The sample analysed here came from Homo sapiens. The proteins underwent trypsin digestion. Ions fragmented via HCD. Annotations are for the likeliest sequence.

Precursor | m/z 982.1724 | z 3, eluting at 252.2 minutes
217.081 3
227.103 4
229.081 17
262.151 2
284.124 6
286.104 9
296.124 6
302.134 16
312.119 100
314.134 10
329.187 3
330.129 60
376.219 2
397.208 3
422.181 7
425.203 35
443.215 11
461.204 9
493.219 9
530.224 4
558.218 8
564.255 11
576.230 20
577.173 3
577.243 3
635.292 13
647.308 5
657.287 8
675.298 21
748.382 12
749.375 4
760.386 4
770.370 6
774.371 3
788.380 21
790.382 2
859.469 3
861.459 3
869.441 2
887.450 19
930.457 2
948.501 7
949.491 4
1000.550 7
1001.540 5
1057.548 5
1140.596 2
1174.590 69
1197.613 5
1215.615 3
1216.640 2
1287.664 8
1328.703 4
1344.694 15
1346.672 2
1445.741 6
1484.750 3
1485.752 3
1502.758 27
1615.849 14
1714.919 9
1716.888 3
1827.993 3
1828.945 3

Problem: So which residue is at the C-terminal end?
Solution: Arginine (R).

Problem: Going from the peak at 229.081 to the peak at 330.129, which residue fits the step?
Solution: Spacing 101.048 -> threonine (T), residue mass 101.048.

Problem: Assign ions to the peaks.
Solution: 262.151 y2 +SR; 422.181 y3 +C[+57.0215]; 493.219 y4 +A; 564.255 y5 +A; 635.292 y6 +A; 748.382 y7 +I; 861.459 y8 +I; 948.501 y9 +S; 1174.590 y11 +PE; 1287.664 y12 +L; 1344.694 y13 +G; 1445.741 y14 +T; 1502.758 y15 +G; 1615.849 y16 +I; 1714.919 y17 +V; 1827.993 y18 +I; 229.081 b2 +[+42.0106]-AD; 330.129 b3 +T; 443.215 b4 +L; 1484.750 y15-H2O; 1485.752 y15-NH3; 312.119 b3-H2O; 425.203 b4-H2O; 302.134 a3; 217.081 int. DT; 227.103 int. PE; 296.124 int. PSE-H2O; 314.134 int. PSE; 397.208 int. GLPE; 461.204 int. PSEF; 576.230 int. PSEFD; 675.298 int. PSEFDV

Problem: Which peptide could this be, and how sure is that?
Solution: [+42.0106]-ADTLPSEFDVIVIGTGLPESIIAAAC[+57.0215]SR
Conf.: firm

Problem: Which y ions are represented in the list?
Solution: y2, y3, y4, y5, y6, y7, y8, y9, y11, y12, y13, y14, y15, y16, y17 and y18.

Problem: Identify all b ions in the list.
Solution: b2, b3 and b4.